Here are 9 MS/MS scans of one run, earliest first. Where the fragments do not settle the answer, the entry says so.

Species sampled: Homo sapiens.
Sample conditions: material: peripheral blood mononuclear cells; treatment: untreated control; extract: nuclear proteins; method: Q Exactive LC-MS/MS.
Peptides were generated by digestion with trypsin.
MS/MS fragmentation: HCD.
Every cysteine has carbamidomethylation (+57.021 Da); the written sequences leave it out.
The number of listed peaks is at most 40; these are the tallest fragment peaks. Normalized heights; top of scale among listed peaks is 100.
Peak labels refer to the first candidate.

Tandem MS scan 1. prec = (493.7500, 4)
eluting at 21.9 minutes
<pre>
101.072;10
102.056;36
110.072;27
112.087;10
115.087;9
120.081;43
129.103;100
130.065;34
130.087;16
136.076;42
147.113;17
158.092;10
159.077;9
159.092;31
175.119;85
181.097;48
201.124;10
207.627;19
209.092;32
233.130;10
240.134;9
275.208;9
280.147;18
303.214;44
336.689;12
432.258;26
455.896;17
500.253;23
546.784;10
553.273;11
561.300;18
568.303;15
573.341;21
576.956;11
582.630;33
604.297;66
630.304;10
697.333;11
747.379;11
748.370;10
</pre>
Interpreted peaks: y(1) +R at 175.119; y(2) +K at 303.214; y(3) +E at 432.258; y(4) +E at 561.300; y(5) +W at 747.379; y(13)+++ at 582.630; y(1)-NH3 at 158.092; y(3)-H2O++ at 207.627; b(2)-H2O at 209.092; b(9)-H2O++ at 546.784; b(10)-H2O++ at 604.297; b(11)-H2O++ at 697.333; a(1) at 102.056; Imm-R-NH3 at 112.087; Imm-Y at 136.076; Imm-W at 159.092
Peptide: EPPYRVPRDDWEEKR [90%]
Cleavages seen: 6 of 14

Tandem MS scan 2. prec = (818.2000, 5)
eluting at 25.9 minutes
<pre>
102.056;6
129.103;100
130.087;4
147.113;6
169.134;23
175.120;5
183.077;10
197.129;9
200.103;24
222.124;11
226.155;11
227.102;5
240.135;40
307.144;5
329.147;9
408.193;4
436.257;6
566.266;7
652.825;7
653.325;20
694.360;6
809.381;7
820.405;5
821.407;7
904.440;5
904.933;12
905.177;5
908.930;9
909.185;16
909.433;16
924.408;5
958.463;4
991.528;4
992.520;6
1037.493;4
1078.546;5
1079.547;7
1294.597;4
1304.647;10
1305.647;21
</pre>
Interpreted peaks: y(1) +K at 147.113; y(2) +C at 307.144; y(3) +T at 408.193; y(5) +SA at 566.266; y(6) +K at 694.360; y(7) +D at 809.381; y(8) +D at 924.408; y(9) +L at 1037.493; y(11) +QE at 1294.597; y(16)++ at 904.440; y(1)-H2O at 129.103; y(1)-NH3 at 130.087; b(2)-H2O at 240.135; b(4)-H2O at 436.257; a(1) at 102.056; y(16)++ 13C at 904.933
Peptide: EKPVPKQNENEEENLDKEQTGNLKQELDDKSATCK as its M+1 isotope [85%]
Cleavages seen: 10 of 34

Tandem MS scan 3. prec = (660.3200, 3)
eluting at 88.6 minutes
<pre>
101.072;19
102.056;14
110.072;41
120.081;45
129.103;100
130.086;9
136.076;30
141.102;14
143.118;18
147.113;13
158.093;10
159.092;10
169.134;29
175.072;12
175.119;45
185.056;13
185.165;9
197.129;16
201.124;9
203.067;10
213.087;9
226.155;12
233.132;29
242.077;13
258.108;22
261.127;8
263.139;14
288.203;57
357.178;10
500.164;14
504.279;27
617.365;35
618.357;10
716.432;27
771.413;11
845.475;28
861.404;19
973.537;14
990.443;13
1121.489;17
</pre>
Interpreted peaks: y(1) +R at 175.119; y(2) +L at 288.203; y(8) at 861.404; y(9) +E at 990.443; y(10) +M at 1121.489; b(2) +M[Oxidation]L at 261.127; y(1)-NH3 at 158.093; b(2)-CH4SO at 197.129; a(2) at 233.132; internal DAA at 258.108; internal DAAV at 357.178; Imm-E at 102.056
Peptide: M[Oxidation]LDAAVIKMEGGTENDLR [90%]
Cleavages seen: 6 of 17

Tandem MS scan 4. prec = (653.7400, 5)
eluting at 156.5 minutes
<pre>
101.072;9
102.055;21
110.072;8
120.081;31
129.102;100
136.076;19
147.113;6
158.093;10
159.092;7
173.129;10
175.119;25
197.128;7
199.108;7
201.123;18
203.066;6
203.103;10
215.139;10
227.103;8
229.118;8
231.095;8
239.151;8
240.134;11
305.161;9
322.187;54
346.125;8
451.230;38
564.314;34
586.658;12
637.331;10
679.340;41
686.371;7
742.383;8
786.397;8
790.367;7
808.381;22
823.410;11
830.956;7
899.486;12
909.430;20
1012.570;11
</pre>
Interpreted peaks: y(1) +R at 175.119; y(2) +F at 322.187; y(3) +E at 451.230; y(4) +L at 564.314; y(5) +D at 679.340; y(6) +E at 808.381; y(7) +T at 909.430; b(7) at 786.397; b(8) +L at 899.486; b(9) +L at 1012.570; y(1)-NH3 at 158.093; y(2)-NH3 at 305.161; y(6)-H2O at 790.367; b(2)-H2O at 239.151; b(2)-NH3 at 240.134; b(2)-H2O++ at 120.081; internal SL-CO at 173.129; internal TL-H2O at 197.128; internal SL at 201.123; internal TL at 215.139; internal DL at 229.118; internal DET at 346.125; Imm-Q at 101.072; Imm-E at 102.055
Peptide: KQLADETLLKVDLENRCQSLTEDLEFR as its M+1 isotope [90%]
Cleavages seen: 10 of 26

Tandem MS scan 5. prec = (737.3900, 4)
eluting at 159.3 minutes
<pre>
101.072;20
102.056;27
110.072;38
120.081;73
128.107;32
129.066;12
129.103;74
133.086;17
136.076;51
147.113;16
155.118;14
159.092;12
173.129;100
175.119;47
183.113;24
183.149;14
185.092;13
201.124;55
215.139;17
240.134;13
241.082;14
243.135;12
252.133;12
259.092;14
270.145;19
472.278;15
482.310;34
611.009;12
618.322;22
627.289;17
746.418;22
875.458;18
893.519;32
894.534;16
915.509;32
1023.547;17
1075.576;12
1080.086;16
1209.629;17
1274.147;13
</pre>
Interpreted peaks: y(1) +R at 175.119; y(5) at 618.322; y(6) +K at 746.418; y(7) +E at 875.458; y(9) +SL at 1075.576; y(15)++ at 915.509; y(17)++ +TD at 1023.547; y(18)++ +L at 1080.086; b(2) +VT at 201.124; b(2)-H2O at 183.113; b(3)-H2O at 270.145; a(2) at 173.129; Imm-E at 102.056
Peptide: VTSLEEELTDLRVEKESLEKNLSER [90%]
Cleavages seen: 9 of 24

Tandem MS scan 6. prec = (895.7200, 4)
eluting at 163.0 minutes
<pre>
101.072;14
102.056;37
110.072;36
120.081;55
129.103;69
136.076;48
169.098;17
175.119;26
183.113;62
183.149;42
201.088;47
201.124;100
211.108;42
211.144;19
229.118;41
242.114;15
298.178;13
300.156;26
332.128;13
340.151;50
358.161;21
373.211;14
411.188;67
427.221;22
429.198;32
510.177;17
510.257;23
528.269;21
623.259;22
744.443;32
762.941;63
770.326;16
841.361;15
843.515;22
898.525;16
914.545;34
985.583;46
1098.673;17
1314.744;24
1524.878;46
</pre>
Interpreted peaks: y(3) +PEK at 373.211; y(6) +SKR at 744.443; y(7) +V at 843.515; y(8) +A at 914.545; y(9) +A at 985.583; y(10) +I at 1098.673; y(12) +SE at 1314.744; y(14) +PI at 1524.878; y(14)++ at 762.941; y(17)++ +SAL at 898.525; b(2) +EV at 229.118; b(3) +E at 358.161; b(4) +A at 429.198; b(5) +V at 528.269; y(1)-H2O at 129.103; b(2)-H2O at 211.108; b(3)-H2O at 340.151; b(4)-H2O at 411.188; b(5)-H2O at 510.257; a(1) at 102.056; a(2) at 201.124; internal IP-CO at 183.149; internal EA at 201.088; internal IP at 211.144; internal PIS at 298.178; internal VEA at 300.156; internal PISE at 427.221; internal PDHC at 510.177; internal PDHCI at 623.259; Imm-H at 110.072; Imm-F at 120.081
Peptide: EVEAVIPDHCIFASNTSALPISEIAAVSKRPEK as its M+1 isotope [90%]
Cleavages seen: 13 of 32

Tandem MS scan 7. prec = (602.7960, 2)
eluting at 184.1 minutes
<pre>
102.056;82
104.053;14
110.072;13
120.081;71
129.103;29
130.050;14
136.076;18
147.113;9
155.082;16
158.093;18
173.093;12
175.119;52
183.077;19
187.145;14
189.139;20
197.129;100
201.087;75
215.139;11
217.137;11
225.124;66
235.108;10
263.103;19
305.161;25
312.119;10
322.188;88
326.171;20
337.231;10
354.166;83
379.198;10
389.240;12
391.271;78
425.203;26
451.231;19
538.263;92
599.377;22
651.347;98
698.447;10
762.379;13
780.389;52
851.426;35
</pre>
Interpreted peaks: y(1) +R at 175.119; y(2) +F at 322.188; y(3) +E at 451.231; y(4) +S at 538.263; y(5) +L at 651.347; y(6) +E at 780.389; y(7) +A at 851.426; b(2) +[Gln->pyro-Glu]-QL at 225.124; b(3) +E at 354.166; b(4) +A at 425.203; y(1)-NH3 at 158.093; y(2)-NH3 at 305.161; y(6)-H2O at 762.379; a(2) at 197.129; internal EA-CO at 173.093; internal EA-H2O at 183.077; internal EA at 201.087; Imm-E at 102.056; Imm-F at 120.081
Peptide: [Gln->pyro-Glu]-QLEAELSEFR [99%]
Cleavages seen: 8 of 9

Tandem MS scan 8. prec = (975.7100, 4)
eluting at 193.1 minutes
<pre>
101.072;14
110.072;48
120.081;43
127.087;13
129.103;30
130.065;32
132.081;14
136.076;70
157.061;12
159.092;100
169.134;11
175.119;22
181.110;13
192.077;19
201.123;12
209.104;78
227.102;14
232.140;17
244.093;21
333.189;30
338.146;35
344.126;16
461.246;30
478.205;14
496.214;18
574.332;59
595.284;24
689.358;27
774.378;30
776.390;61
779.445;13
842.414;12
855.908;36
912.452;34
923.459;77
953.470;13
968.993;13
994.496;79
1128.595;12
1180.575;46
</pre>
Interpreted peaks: y(1) +R at 175.119; y(2) +G at 232.140; y(3) +T at 333.189; y(4) +Q at 461.246; y(5) +I at 574.332; y(6) +D at 689.358; y(7) +S at 776.390; y(8) +F at 923.459; y(9) +A at 994.496; y(10) +W at 1180.575; b(2) +AH at 209.104; b(3) +E at 338.146; b(5) +SA at 496.214; b(6) +V at 595.284; b(10) at 953.470; b(16)++ at 774.378; b(17)++ +Y at 855.908; b(18)++ +L at 912.452; b(19)++ +L at 968.993; b(5)-H2O at 478.205; a(2) at 181.110; internal VT at 201.123; internal DQ at 244.093; Imm-Q at 101.072; Imm-H at 110.072; Imm-F at 120.081; Imm-Y at 136.076; Imm-W at 159.092
Peptide: AHESAVTGLSLHATGDYLLSSSDDQYWAFSDIQTGR as its M+1 isotope [90%]
Cleavages seen: 19 of 35

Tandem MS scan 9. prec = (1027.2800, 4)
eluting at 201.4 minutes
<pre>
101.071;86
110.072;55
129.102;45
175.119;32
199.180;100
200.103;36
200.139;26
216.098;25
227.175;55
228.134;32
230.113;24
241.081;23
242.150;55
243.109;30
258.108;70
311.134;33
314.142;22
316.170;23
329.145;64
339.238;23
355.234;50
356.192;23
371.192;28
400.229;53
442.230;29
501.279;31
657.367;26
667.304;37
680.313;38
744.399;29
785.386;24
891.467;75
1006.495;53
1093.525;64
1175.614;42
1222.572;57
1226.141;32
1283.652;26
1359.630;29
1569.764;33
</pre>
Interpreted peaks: y(1) +R at 175.119; y(3) +PQ at 400.229; y(4) +T at 501.279; y(6) +GV at 657.367; y(7) +S at 744.399; y(8) +F at 891.467; y(9) +D at 1006.495; y(10) +S at 1093.525; y(11) +E at 1222.572; y(12) +H at 1359.630; y(12)++ at 680.313; y(14) +PL at 1569.764; y(14)++ at 785.386; y(22)++ at 1175.614; y(23)++ +T at 1226.141; y(24)++ +D at 1283.652; b(2) +IL at 227.175; b(3) +Q at 355.234; a(2) at 199.180; internal AQ at 200.103; internal NL-CO at 200.139; internal TN at 216.098; internal NL at 228.134; internal QE-CO at 230.113; internal LQ at 242.150; internal QN at 243.109; internal QE at 258.108; internal QEA-H2O at 311.134; internal LMA at 316.170; internal QEA at 329.145; internal PLK at 339.238; internal QNL at 356.192; internal LQE at 371.192; internal LQEA at 442.230; Imm-Q at 101.071; Imm-H at 110.072
Peptide: ILQEAQNLMALTNVDTPLKGGLNTPLHESDFSGVTPQR as its M+1 isotope [40%]; alternatively ILQEAQN[Deamidated]LMALTNVDTPLKGGLNTPLHESDFSGVTPQR [20%]; alternatively ILQEAQNLMALTN[Deamidated]VDTPLKGGLNTPLHESDFSGVTPQR [15%]; alternatively ILQEAQ[Deamidated]NLMALTNVDTPLKGGLNTPLHESDFSGVTPQR [15%]